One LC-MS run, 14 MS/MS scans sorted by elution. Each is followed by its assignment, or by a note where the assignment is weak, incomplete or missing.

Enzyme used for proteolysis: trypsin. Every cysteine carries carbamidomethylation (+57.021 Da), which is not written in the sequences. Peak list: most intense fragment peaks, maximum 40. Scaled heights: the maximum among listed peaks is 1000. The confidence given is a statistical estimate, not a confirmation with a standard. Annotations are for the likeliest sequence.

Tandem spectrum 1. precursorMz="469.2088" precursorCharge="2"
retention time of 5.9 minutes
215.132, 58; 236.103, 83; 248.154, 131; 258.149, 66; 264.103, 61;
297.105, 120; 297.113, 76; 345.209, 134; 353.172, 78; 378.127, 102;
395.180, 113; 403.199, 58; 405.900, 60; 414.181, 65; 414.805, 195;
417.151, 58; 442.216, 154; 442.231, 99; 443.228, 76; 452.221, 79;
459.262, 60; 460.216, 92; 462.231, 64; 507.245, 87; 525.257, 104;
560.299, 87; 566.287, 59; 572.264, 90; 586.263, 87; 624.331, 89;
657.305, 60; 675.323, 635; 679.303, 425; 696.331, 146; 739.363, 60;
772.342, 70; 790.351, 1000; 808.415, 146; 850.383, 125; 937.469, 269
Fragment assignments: {"y3 +PTK": 345.21, "y5 +TN": 560.30, "y6 +D": 675.32, "y7 +D": 790.35, "b3 +FDD": 378.13, "y4-NH3": 442.23, "y7-H2O": 772.34}
Best match: FDDTNPTK - probable

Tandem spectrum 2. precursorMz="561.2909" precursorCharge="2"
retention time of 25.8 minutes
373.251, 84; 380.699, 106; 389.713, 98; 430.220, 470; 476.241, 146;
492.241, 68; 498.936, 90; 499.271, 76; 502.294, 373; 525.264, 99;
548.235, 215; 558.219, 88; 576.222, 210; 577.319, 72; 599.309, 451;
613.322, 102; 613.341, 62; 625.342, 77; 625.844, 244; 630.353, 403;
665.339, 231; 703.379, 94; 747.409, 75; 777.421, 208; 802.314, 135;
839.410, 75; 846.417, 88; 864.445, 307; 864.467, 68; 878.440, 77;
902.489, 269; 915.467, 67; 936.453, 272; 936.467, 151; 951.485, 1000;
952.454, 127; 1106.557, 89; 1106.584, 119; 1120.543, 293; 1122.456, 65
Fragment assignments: {"y3 +VVR": 373.25, "y4 +E": 502.29, "y5 +Q": 630.35, "y6 +F": 777.42, "y7 +S": 864.45, "y8 +S": 951.49, "y8++": 476.24, "b5": 492.24, "y5-NH3": 613.32, "y6-NH3++": 380.70}
Best match: AVSSFQEVVR - probable

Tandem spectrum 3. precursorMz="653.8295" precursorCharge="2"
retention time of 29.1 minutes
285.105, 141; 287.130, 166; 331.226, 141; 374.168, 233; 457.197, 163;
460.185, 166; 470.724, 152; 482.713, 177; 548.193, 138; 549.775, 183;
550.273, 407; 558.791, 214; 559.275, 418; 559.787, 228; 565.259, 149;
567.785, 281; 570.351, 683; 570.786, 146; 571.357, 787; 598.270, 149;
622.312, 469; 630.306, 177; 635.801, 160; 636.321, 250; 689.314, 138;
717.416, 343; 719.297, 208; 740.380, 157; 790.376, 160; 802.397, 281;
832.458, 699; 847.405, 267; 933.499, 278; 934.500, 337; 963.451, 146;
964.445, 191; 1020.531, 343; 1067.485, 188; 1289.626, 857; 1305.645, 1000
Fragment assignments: {"y7": 832.46, "y8 +T": 933.50, "y9 +S": 1020.53, "y10++ +N": 567.79, "b3 +TAN": 287.13, "b4 +S": 374.17, "y10-H2O++": 558.79, "y10-NH3++": 559.28, "b5-H2O": 457.20}
Best match: TANSTEVTKAER - uncertain

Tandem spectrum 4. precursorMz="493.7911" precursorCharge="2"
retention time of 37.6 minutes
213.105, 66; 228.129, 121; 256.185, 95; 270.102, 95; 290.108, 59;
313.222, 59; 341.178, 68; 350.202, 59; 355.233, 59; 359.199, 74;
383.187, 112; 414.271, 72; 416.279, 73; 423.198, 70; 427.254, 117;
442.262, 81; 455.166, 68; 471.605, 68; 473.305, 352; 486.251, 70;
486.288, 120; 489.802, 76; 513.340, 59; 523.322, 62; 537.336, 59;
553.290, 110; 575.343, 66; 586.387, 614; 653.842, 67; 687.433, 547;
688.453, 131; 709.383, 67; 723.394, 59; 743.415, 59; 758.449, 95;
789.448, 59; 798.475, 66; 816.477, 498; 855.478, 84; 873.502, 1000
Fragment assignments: {"y4": 416.28, "y5 +G": 473.31, "y6 +L": 586.39, "y7 +T": 687.43, "y8 +E": 816.48, "y9 +G": 873.50, "y8-H2O": 798.48, "y9-H2O": 855.48, "b4-H2O": 383.19, "b6-H2O": 553.29, "b8-H2O": 723.39}
Best match: LGETLGGLVK - secure

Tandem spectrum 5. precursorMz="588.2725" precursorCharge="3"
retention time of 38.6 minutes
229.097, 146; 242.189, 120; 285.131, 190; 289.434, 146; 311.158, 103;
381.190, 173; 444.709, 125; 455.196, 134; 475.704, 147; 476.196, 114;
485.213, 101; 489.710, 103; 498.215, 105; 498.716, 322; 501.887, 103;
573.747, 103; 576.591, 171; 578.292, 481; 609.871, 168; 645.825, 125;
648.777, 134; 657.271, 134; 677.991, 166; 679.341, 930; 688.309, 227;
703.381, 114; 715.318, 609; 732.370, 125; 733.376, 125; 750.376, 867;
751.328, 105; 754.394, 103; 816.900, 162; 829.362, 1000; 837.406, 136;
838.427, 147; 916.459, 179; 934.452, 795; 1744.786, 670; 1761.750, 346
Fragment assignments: {"y5": 578.29, "y6 +T": 679.34, "y7 +A": 750.38, "y8 +S": 837.41, "y9 +P": 934.45, "b6": 715.32, "b7 +N": 829.36, "y7-H2O": 732.37, "y9-H2O": 916.46, "b8-NH3++": 455.20, "b9-H2O++": 498.22, "b9-NH3++": 498.72, "int. HF": 285.13}
Best match: ELHFGMNPSATGCTLK - probable

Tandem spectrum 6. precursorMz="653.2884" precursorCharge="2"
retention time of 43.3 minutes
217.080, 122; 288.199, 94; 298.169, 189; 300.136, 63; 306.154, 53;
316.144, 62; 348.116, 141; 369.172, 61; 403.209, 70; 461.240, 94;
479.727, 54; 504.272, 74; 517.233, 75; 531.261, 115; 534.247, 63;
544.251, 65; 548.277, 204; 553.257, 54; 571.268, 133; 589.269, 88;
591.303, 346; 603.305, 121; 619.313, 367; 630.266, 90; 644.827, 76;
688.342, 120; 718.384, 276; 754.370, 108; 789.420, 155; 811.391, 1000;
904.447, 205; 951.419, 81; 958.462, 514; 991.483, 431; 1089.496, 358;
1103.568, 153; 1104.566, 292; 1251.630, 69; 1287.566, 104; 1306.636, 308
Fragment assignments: nothing assigned
Best match: none found
Several fragments fit a peptide of similar m/z: TTLSDAVASWQK [z=2] - y6 718.38, y7 789.42, y8 904.45, y9 991.48, y10 1104.57

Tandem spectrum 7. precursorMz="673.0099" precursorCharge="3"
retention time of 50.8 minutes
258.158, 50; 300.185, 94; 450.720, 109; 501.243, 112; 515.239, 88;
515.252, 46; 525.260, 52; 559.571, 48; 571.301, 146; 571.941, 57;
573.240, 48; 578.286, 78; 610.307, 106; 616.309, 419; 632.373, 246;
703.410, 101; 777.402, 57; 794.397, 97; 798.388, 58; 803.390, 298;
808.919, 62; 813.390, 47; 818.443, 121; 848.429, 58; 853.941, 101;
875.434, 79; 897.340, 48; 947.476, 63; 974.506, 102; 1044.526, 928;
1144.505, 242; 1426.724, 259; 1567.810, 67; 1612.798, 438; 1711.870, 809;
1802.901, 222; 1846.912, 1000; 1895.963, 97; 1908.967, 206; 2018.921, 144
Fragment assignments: {"y5": 632.37, "y6 +A": 703.41, "y7 +D": 818.44, "y8 +E": 947.48, "y9 +P": 1044.53, "y15++": 875.43, "y16 +P": 1846.91, "y16+++": 616.31}
Best match: VAPYKDIDAPEDAPQIFK - probable

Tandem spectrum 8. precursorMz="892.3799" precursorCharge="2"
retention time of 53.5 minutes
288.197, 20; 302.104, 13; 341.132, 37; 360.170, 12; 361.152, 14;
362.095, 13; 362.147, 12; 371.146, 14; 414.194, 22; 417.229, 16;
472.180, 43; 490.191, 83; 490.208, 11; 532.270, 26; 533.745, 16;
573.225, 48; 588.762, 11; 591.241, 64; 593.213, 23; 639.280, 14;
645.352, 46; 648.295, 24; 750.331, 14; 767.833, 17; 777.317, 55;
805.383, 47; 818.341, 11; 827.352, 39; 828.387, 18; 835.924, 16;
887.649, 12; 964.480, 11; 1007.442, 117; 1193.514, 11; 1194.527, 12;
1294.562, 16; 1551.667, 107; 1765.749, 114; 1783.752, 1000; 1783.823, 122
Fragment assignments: nothing assigned
Best match: unassigned

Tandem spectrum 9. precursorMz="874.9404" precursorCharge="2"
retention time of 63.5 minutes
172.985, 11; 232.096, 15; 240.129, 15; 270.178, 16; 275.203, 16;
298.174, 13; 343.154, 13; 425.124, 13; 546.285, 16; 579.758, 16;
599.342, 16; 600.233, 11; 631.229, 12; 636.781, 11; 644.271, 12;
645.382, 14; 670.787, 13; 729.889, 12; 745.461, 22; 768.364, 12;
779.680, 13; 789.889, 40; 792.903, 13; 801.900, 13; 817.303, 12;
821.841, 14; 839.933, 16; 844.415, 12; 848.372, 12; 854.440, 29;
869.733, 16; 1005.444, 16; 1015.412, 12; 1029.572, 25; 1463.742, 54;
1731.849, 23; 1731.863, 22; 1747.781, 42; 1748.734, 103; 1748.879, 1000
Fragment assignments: {"y2 +KK": 275.20, "y5 +QEL": 645.38, "y12": 1463.74, "y13++ +D": 789.89, "b4": 343.15, "b9": 1005.44, "b14++": 801.90, "b14-H2O++": 792.90, "parent": 1748.88}
Best match: AVDGVDDWFVQELKK - favoured

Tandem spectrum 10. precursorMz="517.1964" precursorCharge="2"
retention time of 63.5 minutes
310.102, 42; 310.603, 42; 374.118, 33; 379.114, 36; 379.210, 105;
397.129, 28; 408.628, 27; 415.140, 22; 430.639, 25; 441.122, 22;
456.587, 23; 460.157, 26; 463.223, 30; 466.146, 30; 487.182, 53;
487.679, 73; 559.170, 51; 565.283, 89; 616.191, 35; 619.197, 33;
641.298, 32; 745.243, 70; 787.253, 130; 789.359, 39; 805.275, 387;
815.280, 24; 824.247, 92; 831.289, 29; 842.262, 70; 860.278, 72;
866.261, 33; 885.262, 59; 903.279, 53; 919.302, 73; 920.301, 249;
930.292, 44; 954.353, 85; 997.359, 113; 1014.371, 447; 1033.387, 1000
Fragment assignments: nothing assigned
Best match: not identified

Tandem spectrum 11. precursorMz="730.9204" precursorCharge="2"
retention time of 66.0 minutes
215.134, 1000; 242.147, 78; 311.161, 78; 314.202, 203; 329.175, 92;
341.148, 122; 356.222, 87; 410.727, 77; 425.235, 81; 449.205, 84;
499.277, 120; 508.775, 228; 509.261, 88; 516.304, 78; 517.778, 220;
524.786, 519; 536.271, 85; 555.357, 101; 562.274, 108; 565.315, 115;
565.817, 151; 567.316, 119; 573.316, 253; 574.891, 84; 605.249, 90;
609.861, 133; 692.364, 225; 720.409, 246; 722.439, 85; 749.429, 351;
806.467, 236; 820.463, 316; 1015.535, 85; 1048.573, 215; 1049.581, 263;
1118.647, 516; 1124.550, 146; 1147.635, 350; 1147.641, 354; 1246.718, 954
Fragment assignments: nothing assigned
Best match: unassigned

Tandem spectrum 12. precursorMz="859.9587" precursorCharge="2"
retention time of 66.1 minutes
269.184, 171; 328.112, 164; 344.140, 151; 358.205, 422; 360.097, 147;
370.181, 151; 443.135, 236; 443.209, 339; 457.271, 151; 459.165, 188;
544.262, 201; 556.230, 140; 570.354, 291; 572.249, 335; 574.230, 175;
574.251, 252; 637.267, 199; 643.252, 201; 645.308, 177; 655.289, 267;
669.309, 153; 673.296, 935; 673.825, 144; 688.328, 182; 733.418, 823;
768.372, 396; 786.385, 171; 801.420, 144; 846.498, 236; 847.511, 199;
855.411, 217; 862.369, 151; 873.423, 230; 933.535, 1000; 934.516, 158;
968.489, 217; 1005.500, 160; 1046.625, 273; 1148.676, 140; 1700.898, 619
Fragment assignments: {"y3 +NPK": 358.21, "y4 +V": 457.27, "y5 +L": 570.35, "y6 +Y": 733.42, "y7 +I": 846.50, "y8 +S": 933.54, "y9 +I": 1046.63, "b4": 443.21, "b5 +E": 572.25, "b6 +T": 673.30, "b7 +I": 786.39, "y14-H2O++": 801.42, "b6-H2O": 655.29, "b7-H2O": 768.37, "b8-H2O": 855.41, "b9-H2O": 968.49, "int. IDD": 344.14}
Best match: VIDDETISIYLVNPK - secure

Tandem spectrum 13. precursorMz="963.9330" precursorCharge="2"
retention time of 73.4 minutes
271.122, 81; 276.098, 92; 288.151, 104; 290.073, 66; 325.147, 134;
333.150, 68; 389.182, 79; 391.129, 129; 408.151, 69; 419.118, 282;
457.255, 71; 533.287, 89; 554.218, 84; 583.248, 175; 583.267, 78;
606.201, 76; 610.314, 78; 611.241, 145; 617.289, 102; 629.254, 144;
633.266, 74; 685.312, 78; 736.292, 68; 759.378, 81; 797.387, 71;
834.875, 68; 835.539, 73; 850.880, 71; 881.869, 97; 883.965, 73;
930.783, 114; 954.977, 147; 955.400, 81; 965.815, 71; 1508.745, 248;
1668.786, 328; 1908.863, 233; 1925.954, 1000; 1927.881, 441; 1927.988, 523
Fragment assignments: {"y12": 1508.75, "y13 +C": 1668.79, "b3 +EEC": 419.12, "b5 +PI": 629.25, "b5-H2O": 611.24, "a3": 391.13}
Best match: EECPIPEYLDEYLEK - uncertain

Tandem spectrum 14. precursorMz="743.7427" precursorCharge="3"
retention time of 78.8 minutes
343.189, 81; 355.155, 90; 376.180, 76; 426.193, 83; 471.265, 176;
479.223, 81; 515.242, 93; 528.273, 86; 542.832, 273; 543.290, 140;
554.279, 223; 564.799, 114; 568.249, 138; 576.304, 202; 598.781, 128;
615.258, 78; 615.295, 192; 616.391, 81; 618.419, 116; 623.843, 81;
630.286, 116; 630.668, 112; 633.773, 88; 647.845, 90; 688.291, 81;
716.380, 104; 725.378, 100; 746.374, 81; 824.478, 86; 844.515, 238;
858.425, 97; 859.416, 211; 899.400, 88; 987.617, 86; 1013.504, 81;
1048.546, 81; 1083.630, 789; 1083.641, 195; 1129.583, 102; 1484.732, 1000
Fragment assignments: nothing assigned
Best match: no peptide assigned